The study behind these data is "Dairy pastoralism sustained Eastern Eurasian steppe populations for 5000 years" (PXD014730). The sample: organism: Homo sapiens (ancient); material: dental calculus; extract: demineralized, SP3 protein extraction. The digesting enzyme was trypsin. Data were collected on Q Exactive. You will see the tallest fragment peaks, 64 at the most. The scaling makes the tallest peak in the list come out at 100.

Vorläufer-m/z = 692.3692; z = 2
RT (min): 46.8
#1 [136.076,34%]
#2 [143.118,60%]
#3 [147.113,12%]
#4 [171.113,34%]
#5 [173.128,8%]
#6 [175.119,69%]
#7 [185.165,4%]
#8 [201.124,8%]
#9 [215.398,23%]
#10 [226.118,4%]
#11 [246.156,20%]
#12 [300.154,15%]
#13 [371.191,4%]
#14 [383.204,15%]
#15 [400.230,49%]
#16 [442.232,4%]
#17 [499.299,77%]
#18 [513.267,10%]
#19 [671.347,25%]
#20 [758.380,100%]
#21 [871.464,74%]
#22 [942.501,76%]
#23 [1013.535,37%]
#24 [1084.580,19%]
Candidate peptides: {"GIQ[+0.9840]AAAISGDVPQR": "99%"}
Molecular formula: C58H98N18O21
Mass error: +6.1 ppm
Intensity explained: 88%
Backbone bonds with an ion: 10 of 13
Residues whose order the peaks leave open: G1-I2, G9-D10, P12-Q13
Marked peaks: a2 = 143.118; b2 = 171.113; IS-CO internal = 173.128; y1 = 175.119; IS internal = 201.124; PQ internal = 226.118; b3 = 300.154; b4 = 371.191; y3-NH3 = 383.204; y3 = 400.230; b5 = 442.232; y4 = 499.299; b6 = 513.267; y6 = 671.347; y7 = 758.380; y8 = 871.464; y9 = 942.501; y10 = 1013.535; y11 = 1084.580